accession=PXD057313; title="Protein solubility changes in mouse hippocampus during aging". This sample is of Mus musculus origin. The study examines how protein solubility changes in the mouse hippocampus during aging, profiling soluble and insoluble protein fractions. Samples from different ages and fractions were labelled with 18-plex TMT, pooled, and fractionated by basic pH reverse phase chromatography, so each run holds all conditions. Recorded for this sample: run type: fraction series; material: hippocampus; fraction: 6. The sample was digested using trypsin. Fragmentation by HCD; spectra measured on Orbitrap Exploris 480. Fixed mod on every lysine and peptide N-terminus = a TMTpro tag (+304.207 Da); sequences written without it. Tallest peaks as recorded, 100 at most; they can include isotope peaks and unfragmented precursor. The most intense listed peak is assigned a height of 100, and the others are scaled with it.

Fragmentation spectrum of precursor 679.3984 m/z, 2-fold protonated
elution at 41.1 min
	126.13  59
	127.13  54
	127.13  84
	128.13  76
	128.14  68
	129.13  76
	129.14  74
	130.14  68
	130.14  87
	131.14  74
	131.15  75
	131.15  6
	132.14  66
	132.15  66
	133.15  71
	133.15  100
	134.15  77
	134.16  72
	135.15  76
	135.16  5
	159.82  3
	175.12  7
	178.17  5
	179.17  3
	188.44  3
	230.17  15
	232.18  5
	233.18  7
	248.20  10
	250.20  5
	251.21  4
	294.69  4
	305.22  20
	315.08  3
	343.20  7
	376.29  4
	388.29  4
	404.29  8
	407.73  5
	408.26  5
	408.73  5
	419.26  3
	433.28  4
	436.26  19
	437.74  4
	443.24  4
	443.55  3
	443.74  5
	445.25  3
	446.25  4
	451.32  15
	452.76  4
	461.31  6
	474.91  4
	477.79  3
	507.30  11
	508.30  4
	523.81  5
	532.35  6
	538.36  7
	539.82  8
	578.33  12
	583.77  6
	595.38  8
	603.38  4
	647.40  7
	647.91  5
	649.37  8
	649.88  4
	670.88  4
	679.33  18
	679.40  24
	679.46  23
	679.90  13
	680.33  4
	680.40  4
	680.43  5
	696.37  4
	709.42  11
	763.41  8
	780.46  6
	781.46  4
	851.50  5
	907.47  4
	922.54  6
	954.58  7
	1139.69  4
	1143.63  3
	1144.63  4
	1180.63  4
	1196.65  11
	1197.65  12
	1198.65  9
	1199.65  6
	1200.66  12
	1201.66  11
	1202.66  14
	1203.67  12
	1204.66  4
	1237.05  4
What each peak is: y1 +K at 451.32 | y2 +S at 538.36 | y3 +G at 595.38 | y4 +N at 709.42 | y5 +A at 780.46 | y6 +A at 851.50 | y7 +A at 922.54 | b1 +M at 436.26 | b2 +A at 507.30 | b3 +A at 578.33 | b4 +A at 649.37 | b5 +N at 763.41 | b7 +GS at 907.47 | a1 at 408.26 | precursor-NH3²⁺ at 670.88 | precursor²⁺ at 679.40 | cleaved tag at 305.22 | reporter at 126.13 | reporter at 127.13 | reporter at 127.13 | reporter at 128.13 | reporter at 128.14 | reporter at 129.13 | reporter at 129.14 | reporter at 130.14 | reporter at 130.14 | reporter at 131.14 | reporter at 131.15 | reporter at 131.15 | reporter at 132.14 | reporter at 132.15 | reporter at 133.15 | reporter at 133.15 | reporter at 134.15 | reporter at 134.16 | reporter at 135.15 | reporter at 135.16 | b2 iso1 at 508.30 | precursor²⁺ iso1 at 679.90 | precursor²⁺ iso2 at 680.40 | y5 iso1 at 781.46
Putative peptide: MAAANGSK
Estimated probability: 99%
Modifications: only the fixed ones | Intensity explained: 80% | Backbone bonds with an ion: 7 of 7 | Taxon: Mus musculus | Neutral mass: 1356.782 Da | Order taken from the database: none